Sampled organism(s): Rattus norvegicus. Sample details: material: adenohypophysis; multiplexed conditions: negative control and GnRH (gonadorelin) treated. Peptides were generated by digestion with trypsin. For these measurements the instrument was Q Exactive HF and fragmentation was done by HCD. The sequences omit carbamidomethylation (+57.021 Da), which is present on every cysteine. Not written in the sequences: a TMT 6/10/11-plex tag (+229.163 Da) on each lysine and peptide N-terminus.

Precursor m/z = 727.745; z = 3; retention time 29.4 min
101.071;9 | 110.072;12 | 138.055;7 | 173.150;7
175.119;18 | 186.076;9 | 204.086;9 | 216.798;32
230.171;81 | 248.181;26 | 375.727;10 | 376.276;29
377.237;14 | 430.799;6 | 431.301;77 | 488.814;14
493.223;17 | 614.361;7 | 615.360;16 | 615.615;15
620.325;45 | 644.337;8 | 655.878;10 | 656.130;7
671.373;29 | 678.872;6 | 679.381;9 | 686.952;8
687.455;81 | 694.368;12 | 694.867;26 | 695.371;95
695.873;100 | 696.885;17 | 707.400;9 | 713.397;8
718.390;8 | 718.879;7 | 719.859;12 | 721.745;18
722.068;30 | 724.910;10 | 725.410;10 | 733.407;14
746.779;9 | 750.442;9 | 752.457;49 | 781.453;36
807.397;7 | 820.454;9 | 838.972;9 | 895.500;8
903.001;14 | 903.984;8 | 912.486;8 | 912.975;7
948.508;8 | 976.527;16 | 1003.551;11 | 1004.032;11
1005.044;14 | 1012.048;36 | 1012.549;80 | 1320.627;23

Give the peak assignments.
101.071: Imm-Q, 230.171: whole tag, 376.276: y1+, 377.237: b1+, 431.301: y3++, 488.814: y4++, 620.325: b3+, 721.745: parent-H2O+++, 722.068: parent-NH3+++, 724.910: y8++, 725.410: y8++ isotope, 733.407: b4+, 781.453: y9++, 838.972: y10++, 903.001: y11++, 948.508: b6+, 1320.627: b9+

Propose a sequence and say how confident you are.
FQDISQQEDQKK (99%)